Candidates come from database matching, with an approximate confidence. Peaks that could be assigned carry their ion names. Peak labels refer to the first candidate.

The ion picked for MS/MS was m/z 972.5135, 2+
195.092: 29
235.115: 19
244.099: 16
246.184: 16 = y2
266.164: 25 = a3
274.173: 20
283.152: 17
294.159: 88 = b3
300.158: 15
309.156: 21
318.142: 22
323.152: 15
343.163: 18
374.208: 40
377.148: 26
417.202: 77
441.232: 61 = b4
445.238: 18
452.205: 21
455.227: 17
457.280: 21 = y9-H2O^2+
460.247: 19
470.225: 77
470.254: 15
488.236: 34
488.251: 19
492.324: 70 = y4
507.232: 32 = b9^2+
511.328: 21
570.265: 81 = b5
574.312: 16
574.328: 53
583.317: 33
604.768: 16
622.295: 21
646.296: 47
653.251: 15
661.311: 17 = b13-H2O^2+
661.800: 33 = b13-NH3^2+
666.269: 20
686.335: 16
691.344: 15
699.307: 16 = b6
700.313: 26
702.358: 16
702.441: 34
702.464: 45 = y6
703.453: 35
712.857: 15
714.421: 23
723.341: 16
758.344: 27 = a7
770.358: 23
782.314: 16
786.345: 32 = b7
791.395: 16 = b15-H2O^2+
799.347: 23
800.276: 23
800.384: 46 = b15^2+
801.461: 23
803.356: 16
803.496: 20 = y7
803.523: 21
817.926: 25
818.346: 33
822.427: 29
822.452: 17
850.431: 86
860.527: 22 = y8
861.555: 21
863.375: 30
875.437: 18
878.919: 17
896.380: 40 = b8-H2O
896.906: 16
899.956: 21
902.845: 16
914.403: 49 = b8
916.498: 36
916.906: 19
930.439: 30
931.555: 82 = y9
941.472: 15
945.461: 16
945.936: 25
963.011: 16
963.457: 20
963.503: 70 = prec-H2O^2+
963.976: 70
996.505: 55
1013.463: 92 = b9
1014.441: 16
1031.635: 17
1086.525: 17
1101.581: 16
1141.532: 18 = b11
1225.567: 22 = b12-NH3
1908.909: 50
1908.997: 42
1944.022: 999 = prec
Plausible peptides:
#1 GHVFEESQVAGTPIFVVK	very strong, 99%
Elemental formula: C90H138N22O26
Calculated mass: 1943.0153 Da
Intensity explained: 51%
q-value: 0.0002

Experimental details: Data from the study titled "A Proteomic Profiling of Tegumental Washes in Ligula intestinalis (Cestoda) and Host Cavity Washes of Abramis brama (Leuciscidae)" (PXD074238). The study characterises the host–parasite interface between Ligula intestinalis plerocercoids and their fish host, the common bream. Proteomes of tegumental washes from the parasite surface and of body cavity washes from infected and uninfected bream were compared, with each sample run in duplicate. Recorded for this sample: extract: PBS wash with protease inhibitors. Digestion enzyme: trypsin. The data come from timsTOF Pro.